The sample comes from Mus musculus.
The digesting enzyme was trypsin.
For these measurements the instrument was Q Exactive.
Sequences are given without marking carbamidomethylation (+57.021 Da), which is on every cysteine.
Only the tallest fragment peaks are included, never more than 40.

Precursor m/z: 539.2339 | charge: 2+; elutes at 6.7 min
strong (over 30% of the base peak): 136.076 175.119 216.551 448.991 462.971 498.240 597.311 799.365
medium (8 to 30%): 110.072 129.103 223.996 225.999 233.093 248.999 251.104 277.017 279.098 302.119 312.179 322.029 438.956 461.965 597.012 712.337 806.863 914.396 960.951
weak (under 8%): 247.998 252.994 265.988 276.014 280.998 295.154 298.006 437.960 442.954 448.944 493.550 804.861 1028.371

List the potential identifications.
YDSDVGEHR (confidence 99%)

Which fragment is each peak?
  110.072 Imm-H
  136.076 Imm-Y
  175.119 y1+
  251.104 a2+
  279.098 b2+
  295.154 y2-NH3+
  312.179 y2+
  498.240 y4+
  597.311 y5+
  712.337 y6+
  799.365 y7+
  914.396 y8+